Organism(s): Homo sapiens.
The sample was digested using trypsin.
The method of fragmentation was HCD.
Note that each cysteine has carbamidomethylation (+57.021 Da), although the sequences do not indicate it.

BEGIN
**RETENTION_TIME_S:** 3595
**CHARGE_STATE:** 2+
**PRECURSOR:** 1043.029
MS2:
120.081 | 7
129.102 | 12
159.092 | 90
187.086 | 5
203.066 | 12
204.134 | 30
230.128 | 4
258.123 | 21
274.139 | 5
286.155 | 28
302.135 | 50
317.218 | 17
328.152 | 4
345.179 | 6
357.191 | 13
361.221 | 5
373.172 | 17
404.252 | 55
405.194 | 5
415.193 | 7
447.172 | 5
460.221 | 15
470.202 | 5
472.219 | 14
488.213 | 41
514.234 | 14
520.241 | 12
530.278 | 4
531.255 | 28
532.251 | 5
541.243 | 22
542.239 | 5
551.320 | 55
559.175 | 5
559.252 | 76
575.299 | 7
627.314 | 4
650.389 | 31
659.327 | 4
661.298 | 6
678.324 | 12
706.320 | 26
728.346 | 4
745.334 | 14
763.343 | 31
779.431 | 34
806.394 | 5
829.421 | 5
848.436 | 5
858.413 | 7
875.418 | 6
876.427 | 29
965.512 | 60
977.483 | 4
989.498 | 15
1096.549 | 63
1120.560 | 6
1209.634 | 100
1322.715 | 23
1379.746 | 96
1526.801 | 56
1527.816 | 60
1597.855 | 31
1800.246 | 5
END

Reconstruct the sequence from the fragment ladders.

Neutral mass 2084.043 Da (precursor m/z 1043.029, 2+).

y fragments, read from the C-terminus, starting with one water and one proton (19.018):
y2 204.134: +185.116 = a gap that fits G + K (order open)
y3 317.218: +113.084 = L/I
y4 404.252: +87.034 = S
y5 551.320: +147.068 = F
y6 650.389: +99.069 = V
y7 779.431: +129.042 = E
y8 965.512: +186.081 = W
y9 1096.549: +131.037 = M
y10 1209.634: +113.085 = L/I
y11 1322.715: +113.081 = L/I
y12 1379.746: +57.031 = G
y13 1526.801: +147.055 = F
y14 1597.855: +71.054 = A
Last y -> MH+ (whole peptide): 487.20 = a gap, not read here

b ions: N-terminus first, starting mass one proton (1.007):
b2 203.066: +202.059 = a gap that fits A + M, or D + S (order open)
b3 302.135: +99.069 = V
b4 488.213: +186.078 = W
b5 559.252: +71.039 = A
b6 706.320: +147.068 = F
b7 763.343: +57.023 = G
b8 876.427: +113.084 = L/I
b10 1120.560: +244.133 = a gap that fits F + P, or L/I + M (order open)

Sequence with mass gaps: (202.059 Da)VWAFGLLMWEVFSL(185.116 Da). Mass does not tell L from I, so L stands for either.

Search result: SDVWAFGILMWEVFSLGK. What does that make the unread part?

The gap of 202.059 is SD, calculated 202.059.
The gap of 185.116 is GK, calculated 185.116.
Whole peptide: calculated 2084.044 Da, measured 2084.043.

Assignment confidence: 99%
Fragment annotation: imm. F (120.08), y1-H2O (129.10), imm. W (159.09), b2 (203.07), y2 (204.13), WA-CO internal (230.13), WA internal (258.12), a3 (274.14), VW internal (286.16), b3 (302.14), y3 (317.22), VWA internal (357.19), y4 (404.25), WAF internal (405.19), MWE internal (447.17), a4 (460.22), b4-H2O (470.20), DVWA internal (472.22), b4 (488.21), a5 (531.26), b5-H2O (541.24), y5 (551.32), b5 (559.25), y6 (650.39), a6 (678.32), b6 (706.32), b7-H2O (745.33), b7 (763.34), y7 (779.43), a8 (848.44), b8-H2O (858.41), b8 (876.43), y8 (965.51), y9 (1096.55), b10 (1120.56), y10 (1209.63), y11 (1322.72), y12 (1379.75), y13 (1526.80), y13 13C (1527.82), y14 (1597.86)